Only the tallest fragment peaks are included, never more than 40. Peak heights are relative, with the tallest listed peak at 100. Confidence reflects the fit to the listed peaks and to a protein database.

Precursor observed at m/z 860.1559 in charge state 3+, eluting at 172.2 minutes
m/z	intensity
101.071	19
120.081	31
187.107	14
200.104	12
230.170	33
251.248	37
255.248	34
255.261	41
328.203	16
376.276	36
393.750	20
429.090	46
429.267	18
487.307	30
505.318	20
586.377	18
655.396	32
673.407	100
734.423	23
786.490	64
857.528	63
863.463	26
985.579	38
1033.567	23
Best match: [+229.1629]-GISVSLAQAGFSVVAVETQEK[+229.1629] (0.99)
Modified residues: a TMT 6/10/11-plex tag on the N-terminus and a TMT 6/10/11-plex tag on K21; Molecular formula: C109[13C]8H194N26[15N]2O36; Mass error: +1.5 ppm; Matched intensity: 73%; Precursor neutral mass: 2577.446 Da; Order not shown by the fragments: G1-S3, A9-V14, A15-V16, T18-Q19
Annotated peaks: {"b5": 673.407, "b6": 786.490, "b7": 857.528, "b8": 985.579, "y1": 376.276, "whole tag": 230.170, "b5-H2O": 655.396, "immonium F": 120.081, "b3": 487.307, "y5": 863.463, "y7": 1033.567, "y4": 734.423, "y2": 505.318, "immonium Q": 101.071, "b4": 586.377, "internal SV": 187.107, "internal AQ": 200.104}

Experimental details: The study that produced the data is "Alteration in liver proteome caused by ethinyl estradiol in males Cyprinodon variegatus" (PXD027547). The sample was sourced from Cyprinodon variegatus. Sample details: run type: fraction series; material: liver; sex: male; TMT mix: 5 ethinyl estradiol 100 ng/L pools and 5 solvent control (DMSO) pools; time: 7 days exposure. Enzyme: trypsin. Run on LTQ Orbitrap Elite.